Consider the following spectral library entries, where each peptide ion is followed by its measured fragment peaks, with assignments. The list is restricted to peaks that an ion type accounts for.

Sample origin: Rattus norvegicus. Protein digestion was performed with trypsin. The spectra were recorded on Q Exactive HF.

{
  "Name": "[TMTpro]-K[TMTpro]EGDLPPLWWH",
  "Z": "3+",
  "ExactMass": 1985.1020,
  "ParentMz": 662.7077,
  "mzs": [1986.11, 1644.96, 1616.97, 1458.88, 1430.89, 1345.80, 1317.81, 1248.74, 1151.69, 1123.70, 1038.61, 866.56, 835.42, 737.52, 528.24, 494.28, 342.16, 324.15, 308.20, 305.21, 159.09, 156.08, 110.07],
  "intensities": [5, 4, 9, 53, 22, 14, 5, 66, 100, 5, 73, 3, 9, 4, 5, 5, 19, 8, 8, 4, 59, 80, 45],
  "ann": ["parent", "b9", "a9", "b8", "a8", "b7", "a7", "b6", "b5", "a5", "b4", "b2", "y6", "b1", "y3", "internal-PPLW", "y2", "y2-H2O", "internal-LPP", "tag ion", "immonium W", "y1", "immonium H"]
}
Est. probability: 99%